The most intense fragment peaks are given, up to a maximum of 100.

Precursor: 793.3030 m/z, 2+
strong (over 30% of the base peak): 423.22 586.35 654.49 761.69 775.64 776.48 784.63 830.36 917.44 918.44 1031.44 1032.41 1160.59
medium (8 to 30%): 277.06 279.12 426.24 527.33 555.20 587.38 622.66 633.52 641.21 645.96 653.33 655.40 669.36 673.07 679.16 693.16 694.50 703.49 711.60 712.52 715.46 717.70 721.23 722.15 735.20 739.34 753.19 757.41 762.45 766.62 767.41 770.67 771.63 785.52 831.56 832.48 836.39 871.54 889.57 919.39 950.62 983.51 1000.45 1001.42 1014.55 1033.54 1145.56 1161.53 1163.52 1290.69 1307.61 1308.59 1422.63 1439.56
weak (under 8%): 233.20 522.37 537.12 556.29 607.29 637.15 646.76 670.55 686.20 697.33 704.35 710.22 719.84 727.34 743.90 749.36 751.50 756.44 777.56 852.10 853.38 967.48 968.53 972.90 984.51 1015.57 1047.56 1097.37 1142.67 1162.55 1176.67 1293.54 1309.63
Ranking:
#1 YDFENSDEYM[+15.9949]EK (very high)
Formula: C68H92N14O28S; Calculated monoisotopic mass: 1584.5926 Da; Backbone bonds with an ion: 10 of 11; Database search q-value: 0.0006; Residues the ladder does not order: M10-E11
Explained peaks: 279.12 [b2+], 423.22 [y3+], 426.24 [b3+], 527.33 [a4+], 555.20 [b4+], 556.29 [b4+ isotope], 586.35 [y4+], 587.38 [y4+ isotope], 654.49 [y10++], 669.36 [b5+], 670.55 [b5+ isotope], 697.33 [y5-H2O+], 715.46 [y5+], 739.34 [b6-NH3+], 756.44 [b6+], 784.63 [precursor-H2O++], 830.36 [y6+], 853.38 [b7-H2O+], 917.44 [y7+], 918.44 [y7+ isotope], 1000.45 [b8+], 1001.42 [b8+ isotope], 1031.44 [y8+], 1032.41 [y8+ isotope], 1145.56 [b9-H2O+], 1160.59 [y9+], 1161.53 [y9+ isotope], 1163.52 [b9+], 1293.54 [b10-NH3+], 1307.61 [y10+], 1308.59 [y10+ isotope], 1422.63 [y11+], 1439.56 [b11+]

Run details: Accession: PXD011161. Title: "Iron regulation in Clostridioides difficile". Biological source: Clostridioides difficile 050-P50-2011. Sample conditions: material: cells (cytoplasmic proteome); genotype: wild type; treatment: low iron; dose: 0.2 µM iron; time: exponential growth phase; medium: Clostridium difficile minimal medium (CDMM). Digested with trypsin. Fragment spectra were generated by CID and measured on LTQ Orbitrap Elite. Fragment masses are of low resolution, good to about 0.5 m/z.